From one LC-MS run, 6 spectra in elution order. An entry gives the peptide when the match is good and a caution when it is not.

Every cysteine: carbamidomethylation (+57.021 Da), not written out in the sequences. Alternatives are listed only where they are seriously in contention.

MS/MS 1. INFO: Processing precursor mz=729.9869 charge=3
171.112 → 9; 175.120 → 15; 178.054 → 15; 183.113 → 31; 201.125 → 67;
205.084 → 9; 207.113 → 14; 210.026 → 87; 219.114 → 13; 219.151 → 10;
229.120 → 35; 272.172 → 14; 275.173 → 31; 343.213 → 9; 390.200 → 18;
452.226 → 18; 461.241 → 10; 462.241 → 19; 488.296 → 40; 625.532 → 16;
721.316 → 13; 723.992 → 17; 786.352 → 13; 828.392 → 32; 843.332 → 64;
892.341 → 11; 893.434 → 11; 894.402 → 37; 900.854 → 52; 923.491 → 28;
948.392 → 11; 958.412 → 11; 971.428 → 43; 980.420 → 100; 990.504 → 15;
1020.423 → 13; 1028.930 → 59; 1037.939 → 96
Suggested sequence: IDGDSESQVAAIETCIADGAK and a potassium ion in place of a proton (+37.956 Da), position not fixed by the fragments, probability 40%; or something else, probability 60%
Identified fragments:
275.17,y3
390.20,y4
461.24,y5
894.40,y17²⁺
980.42,y19²⁺
1037.94,y20²⁺
229.12,b2
971.43,y19-H2O²⁺
1028.93,y20-H2O²⁺
201.13,a2
723.99,precursor-H2O³⁺
171.11,internal VA

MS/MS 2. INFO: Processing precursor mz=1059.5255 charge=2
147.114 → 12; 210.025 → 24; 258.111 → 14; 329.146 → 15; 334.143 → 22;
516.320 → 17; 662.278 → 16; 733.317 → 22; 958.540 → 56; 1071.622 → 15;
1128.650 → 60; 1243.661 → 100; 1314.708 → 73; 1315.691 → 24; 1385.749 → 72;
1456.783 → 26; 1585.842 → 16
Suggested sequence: ADFAQEAAAN[Deamidated]GISGNALNALAK, probability 99%
Precursor mass error: -1.2 ppm | Cleavages seen: 11 of 21
Identified fragments:
147.11,y1
516.32,y5
958.54,y10
1071.62,y11
1128.65,y12
1243.66,y13
1314.71,y14
1385.75,y15
1456.78,y16
1585.84,y17
334.14,b3
662.28,b6
733.32,b7
258.11,internal QE
329.15,internal AQE

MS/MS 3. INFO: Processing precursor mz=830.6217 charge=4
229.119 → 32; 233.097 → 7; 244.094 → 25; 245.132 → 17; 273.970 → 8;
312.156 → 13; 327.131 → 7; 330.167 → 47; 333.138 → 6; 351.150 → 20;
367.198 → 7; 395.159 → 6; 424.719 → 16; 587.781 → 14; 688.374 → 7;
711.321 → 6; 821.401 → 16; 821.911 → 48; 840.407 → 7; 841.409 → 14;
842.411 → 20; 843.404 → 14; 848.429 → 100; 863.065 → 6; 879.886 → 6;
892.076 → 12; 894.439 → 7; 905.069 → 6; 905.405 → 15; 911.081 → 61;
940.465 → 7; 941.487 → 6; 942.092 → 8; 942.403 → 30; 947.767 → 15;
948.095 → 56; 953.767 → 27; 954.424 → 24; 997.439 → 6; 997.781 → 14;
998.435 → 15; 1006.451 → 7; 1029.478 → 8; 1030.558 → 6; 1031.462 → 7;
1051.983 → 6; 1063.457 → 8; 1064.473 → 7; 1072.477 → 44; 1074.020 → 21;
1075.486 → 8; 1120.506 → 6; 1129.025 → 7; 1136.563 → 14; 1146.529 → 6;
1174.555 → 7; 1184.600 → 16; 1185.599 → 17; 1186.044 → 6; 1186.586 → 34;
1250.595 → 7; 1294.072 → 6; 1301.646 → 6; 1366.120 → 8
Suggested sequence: none found

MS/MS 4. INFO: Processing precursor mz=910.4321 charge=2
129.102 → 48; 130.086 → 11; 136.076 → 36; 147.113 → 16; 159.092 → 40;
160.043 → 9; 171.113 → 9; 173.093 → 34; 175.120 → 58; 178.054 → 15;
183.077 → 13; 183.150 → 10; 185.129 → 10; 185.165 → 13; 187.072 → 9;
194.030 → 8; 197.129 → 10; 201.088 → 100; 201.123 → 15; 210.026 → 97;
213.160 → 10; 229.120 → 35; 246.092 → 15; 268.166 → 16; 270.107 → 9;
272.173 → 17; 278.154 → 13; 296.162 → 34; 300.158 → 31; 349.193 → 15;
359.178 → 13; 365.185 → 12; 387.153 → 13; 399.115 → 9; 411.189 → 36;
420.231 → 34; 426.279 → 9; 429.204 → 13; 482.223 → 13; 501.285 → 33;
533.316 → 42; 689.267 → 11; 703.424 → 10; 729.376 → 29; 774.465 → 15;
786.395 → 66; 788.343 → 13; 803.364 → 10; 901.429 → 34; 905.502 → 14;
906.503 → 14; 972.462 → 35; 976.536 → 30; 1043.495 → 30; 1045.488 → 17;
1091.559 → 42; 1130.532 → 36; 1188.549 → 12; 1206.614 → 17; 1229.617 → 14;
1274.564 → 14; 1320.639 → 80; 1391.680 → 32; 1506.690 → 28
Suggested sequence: EALDANN[Deamidated]DAMAAVIAAMK, probability 90%; or EALDAN[Deamidated]NDAMAAVIAAMK, probability 5%
Precursor mass error: +0.3 ppm | Cleavages seen: 15 of 17
Identified fragments (top candidate):
147.11,y1
278.15,y2
349.19,y3
420.23,y4
533.32,y5
703.42,y7
774.47,y8
905.50,y9
976.54,y10
1091.56,y11
1206.61,y12
1320.64,y13
1391.68,y14
1506.69,y15
201.09,b2
429.20,b4
129.10,y1-H2O
130.09,y1-NH3
183.08,b2-H2O
296.16,b3-H2O
411.19,b4-H2O
482.22,b5-H2O
173.09,a2
901.43,precursor-H2O²⁺
171.11,internal AV
185.13,internal AL
185.17,internal VI-CO
187.07,internal DA
201.12,internal LD-CO
213.16,internal VI
229.12,internal LD
300.16,internal ALD
906.50,y9 13C

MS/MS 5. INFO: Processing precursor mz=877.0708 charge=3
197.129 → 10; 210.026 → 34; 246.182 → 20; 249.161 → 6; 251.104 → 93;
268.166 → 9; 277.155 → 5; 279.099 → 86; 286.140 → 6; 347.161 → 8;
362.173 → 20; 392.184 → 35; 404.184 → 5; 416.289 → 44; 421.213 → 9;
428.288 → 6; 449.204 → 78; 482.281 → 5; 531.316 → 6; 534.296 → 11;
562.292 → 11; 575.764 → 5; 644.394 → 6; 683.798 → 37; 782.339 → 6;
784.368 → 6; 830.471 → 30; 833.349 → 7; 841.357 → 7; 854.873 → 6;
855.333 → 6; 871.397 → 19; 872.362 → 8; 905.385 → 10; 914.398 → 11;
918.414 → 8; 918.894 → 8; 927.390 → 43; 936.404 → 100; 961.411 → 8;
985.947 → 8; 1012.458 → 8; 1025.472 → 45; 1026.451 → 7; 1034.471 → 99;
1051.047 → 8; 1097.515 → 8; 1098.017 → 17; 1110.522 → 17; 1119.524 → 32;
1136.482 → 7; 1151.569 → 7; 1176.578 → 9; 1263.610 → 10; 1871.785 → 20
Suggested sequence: DYLGLPVPGAETDFGNDGEIDGIVK plus a calcium ion in place of two protons (+37.947 Da), site not determined, probability 90%
Identified fragments:
246.18,y2
416.29,y4
531.32,y5
644.39,y6
830.47,y8
1263.61,y12
1871.79,y18
936.40,y18²⁺
985.95,y19²⁺
1034.47,y20²⁺
1119.52,y22²⁺
279.10,b2
392.18,b3
449.20,b4
562.29,b5
927.39,y18-H2O²⁺
1025.47,y20-H2O²⁺
1110.52,y22-H2O²⁺
251.10,a2
421.21,a4
534.30,a5
871.40,precursor-NH3³⁺
197.13,internal PV
249.16,internal YL-CO
268.17,internal GLP
277.16,internal YL
286.14,internal IDG

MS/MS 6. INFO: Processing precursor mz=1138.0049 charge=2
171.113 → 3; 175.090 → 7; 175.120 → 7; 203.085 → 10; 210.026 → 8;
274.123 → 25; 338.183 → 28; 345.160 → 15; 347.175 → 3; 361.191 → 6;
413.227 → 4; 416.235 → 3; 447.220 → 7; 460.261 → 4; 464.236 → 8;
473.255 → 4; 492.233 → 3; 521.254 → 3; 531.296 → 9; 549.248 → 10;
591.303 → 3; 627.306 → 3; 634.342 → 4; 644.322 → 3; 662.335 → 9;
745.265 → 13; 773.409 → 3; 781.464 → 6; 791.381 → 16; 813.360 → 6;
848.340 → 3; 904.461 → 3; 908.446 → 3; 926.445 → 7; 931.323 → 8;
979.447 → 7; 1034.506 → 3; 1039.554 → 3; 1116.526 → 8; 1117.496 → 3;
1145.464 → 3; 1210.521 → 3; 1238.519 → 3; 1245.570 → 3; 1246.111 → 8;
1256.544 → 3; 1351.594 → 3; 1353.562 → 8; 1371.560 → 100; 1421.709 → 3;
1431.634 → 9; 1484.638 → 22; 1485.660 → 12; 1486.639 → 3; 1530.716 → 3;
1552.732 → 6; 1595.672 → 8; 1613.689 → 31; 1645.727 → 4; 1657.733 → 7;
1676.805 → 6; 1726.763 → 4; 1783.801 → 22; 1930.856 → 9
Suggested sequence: AMAAFGIEIPETLADCGCIVD with a sodium ion in place of a proton (+21.982 Da) (unlocalised), probability 90%
Identified fragments:
745.27,y6
931.32,y8
1145.46,y10
1371.56,y12
1484.64,y13
1613.69,y14
1726.76,y15
1783.80,y16
1930.86,y17
203.09,b2
274.12,b3
345.16,b4
492.23,b5
549.25,b6
662.34,b7
791.38,b8
904.46,b9
1353.56,y12-H2O
1595.67,y14-H2O
644.32,b7-H2O
175.09,a2
464.24,a5
521.25,a6
634.34,a7
171.11,internal GI
347.18,internal AAFG

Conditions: Digestion was done with trypsin. Data were collected on Q Exactive.